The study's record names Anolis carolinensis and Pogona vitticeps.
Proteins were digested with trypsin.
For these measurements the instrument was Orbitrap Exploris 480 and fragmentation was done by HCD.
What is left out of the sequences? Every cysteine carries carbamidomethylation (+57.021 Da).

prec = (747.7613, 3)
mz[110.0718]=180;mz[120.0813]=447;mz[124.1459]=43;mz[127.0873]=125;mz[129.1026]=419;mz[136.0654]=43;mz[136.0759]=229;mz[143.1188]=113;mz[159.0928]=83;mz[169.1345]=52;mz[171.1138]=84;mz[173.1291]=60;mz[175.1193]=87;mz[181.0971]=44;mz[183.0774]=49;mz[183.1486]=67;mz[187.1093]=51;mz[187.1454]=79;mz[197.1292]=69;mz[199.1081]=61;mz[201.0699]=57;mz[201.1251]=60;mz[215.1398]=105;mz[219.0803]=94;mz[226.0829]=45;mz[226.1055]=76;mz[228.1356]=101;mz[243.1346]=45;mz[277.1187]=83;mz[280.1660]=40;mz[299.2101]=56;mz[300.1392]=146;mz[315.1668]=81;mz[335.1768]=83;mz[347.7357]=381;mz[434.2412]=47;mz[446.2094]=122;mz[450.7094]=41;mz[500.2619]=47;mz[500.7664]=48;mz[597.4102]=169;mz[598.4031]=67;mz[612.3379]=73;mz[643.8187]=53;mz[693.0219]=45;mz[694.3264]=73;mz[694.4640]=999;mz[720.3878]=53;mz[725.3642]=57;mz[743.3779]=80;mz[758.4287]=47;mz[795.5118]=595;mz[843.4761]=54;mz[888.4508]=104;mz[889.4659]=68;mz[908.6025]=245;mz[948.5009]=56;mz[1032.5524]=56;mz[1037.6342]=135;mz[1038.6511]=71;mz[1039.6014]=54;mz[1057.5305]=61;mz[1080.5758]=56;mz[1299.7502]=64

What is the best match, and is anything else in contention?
{"MSVQPTVSLGGFEITPPVILR": "probable, 90%"}

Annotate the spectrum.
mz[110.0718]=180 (?);mz[120.0813]=447 (immonium F);mz[124.1459]=43 (?);mz[127.0873]=125 (?);mz[129.1026]=419 (?);mz[136.0654]=43 (?);mz[136.0759]=229 (?);mz[143.1188]=113 (LG-CO internal);mz[159.0928]=83 (?);mz[169.1345]=52 (PV-CO internal);mz[171.1138]=84 (LG internal);mz[173.1291]=60 (TV-CO internal);mz[175.1193]=87 (y1);mz[181.0971]=44 (PT-H2O internal);mz[183.0774]=49 (?);mz[183.1486]=67 (?);mz[187.1093]=51 (SV internal);mz[187.1454]=79 (IT-CO internal);mz[197.1292]=69 (PV internal);mz[199.1081]=61 (PT internal);mz[201.0699]=57 (b2-H2O);mz[201.1251]=60 (TV internal);mz[215.1398]=105 (IT internal);mz[219.0803]=94 (b2);mz[226.0829]=45 (?);mz[226.1055]=76 (?);mz[228.1356]=101 (VQ internal);mz[243.1346]=45 (EI internal);mz[277.1187]=83 (FE internal);mz[280.1660]=40 (?);mz[299.2101]=56 (y5 2+);mz[300.1392]=146 (b3-H2O);mz[315.1668]=81 (SVQ internal);mz[335.1768]=83 (?);mz[347.7357]=381 (y6 2+);mz[434.2412]=47 (?);mz[446.2094]=122 (b4);mz[450.7094]=41 (?);mz[500.2619]=47 (?);mz[500.7664]=48 (?);mz[597.4102]=169 (y5);mz[598.4031]=67 (?);mz[612.3379]=73 (?);mz[643.8187]=53 (?);mz[693.0219]=45 (?);mz[694.3264]=73 (?);mz[694.4640]=999 (y6);mz[720.3878]=53 (?);mz[725.3642]=57 (b7-H2O);mz[743.3779]=80 (b7);mz[758.4287]=47 (?);mz[795.5118]=595 (y7);mz[843.4761]=54 (?);mz[888.4508]=104 (?);mz[889.4659]=68 (?);mz[908.6025]=245 (y8);mz[948.5009]=56 (?);mz[1032.5524]=56 (?);mz[1037.6342]=135 (y9);mz[1038.6511]=71 (?);mz[1039.6014]=54 (?);mz[1057.5305]=61 (b11);mz[1080.5758]=56 (?);mz[1299.7502]=64 (?)

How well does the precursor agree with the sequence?
The mass error is +17.0 ppm, as the calculated m/z is 747.7486.

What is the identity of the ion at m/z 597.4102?
Peak m/z 597.4102 -> y5: the last 5 residues (PVILR), charge 1+.

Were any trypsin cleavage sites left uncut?
Missed cleavages: none.